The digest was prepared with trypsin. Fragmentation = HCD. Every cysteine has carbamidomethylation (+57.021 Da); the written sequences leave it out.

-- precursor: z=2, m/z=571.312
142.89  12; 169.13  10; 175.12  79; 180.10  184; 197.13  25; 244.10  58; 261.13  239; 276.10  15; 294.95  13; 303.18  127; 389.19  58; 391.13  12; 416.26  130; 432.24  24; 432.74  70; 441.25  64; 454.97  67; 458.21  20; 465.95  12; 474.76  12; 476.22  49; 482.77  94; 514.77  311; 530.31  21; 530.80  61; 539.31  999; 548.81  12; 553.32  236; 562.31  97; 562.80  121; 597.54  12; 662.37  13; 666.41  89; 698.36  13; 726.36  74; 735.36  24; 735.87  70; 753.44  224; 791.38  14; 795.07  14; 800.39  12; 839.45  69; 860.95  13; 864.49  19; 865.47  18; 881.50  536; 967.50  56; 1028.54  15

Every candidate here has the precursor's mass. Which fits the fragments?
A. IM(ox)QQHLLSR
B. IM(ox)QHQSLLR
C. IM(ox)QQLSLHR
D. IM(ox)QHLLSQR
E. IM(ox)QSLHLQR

Option E: IM(ox)QSLHLQR. Totals of matched b and y ions: 9 for A, 9 for B, 9 for C, 11 for D and 16 for E.

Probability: 0.99
Peak annotations: 175.12 = y1, 197.13 = b2-64, 261.13 = b2, 276.10 = int. M(ox)Q, 303.18 = y2, 389.19 = b3, 416.26 = y3, 432.24 = y7-18^2+, 432.74 = y7-17^2+, 441.25 = y7^2+, 458.21 = b4-18, 476.22 = b4, 482.77 = y8-64^2+, 514.77 = y8^2+, 539.31 = precursor-64^2+, 553.32 = y4, 562.31 = precursor-18^2+, 562.80 = precursor-17^2+, 666.41 = y5, 698.36 = a6, 726.36 = b6, 753.44 = y6, 839.45 = b7, 881.50 = y7, 967.50 = b8, 1028.54 = y8